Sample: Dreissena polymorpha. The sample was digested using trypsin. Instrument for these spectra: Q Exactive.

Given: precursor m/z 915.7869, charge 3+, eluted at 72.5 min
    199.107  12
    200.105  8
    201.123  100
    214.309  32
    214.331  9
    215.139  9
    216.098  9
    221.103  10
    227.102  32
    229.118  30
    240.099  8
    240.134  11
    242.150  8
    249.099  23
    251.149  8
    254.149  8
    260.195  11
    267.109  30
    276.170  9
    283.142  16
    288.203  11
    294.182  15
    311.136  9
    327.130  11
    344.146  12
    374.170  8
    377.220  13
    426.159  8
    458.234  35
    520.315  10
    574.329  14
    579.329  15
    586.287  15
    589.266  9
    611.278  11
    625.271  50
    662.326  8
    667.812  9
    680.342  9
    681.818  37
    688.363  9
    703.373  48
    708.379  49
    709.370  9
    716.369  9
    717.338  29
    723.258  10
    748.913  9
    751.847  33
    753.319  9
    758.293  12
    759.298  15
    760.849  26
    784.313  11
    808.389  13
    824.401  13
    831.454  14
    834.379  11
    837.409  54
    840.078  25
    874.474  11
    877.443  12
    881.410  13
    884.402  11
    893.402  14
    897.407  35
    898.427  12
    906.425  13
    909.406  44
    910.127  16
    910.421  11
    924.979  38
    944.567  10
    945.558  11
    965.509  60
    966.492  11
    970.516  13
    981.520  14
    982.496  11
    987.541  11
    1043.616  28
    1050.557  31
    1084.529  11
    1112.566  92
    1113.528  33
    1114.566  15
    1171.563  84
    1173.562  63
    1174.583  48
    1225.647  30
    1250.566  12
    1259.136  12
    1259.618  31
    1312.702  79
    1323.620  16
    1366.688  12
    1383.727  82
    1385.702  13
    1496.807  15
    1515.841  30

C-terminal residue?
Arginine [R].

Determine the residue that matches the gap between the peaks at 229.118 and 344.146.
Observed 115.028, residue mass 115.027, matched to aspartate (D).

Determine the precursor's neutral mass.
Evaluating 3 × (m/z − 1.00728) gives 2744.339 Da.

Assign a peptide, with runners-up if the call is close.
1. DLDSSEHLSQHLASLFKEEQLYR 99%

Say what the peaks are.
579.329 y4, 708.379 y5, 837.409 y6, 965.509 y7, 1112.566 y8, 1225.647 y9, 1312.702 y10, 1383.727 y11, 1496.807 y12, 748.913 y12^2+, 924.979 y15^2+, 981.520 y16^2+, 1114.566 y18^2+, 1259.136 y21^2+, 877.443 y22^3+, 229.118 b2, 344.146 b3, 784.313 b7, 897.407 b8, 625.271 b11^2+, 681.818 b12^2+, 717.338 b13^2+, 760.849 b14^2+, 1366.688 y11-NH3, 751.847 b14-H2O^2+, 808.389 b15-H2O^2+, 201.123 a2, 910.127 p-NH3^3+, 216.098 int. SQ, 242.150 int. QL, 249.099 int. EH-H2O, 251.149 int. HL, 267.109 int. EH, 276.170 int. FK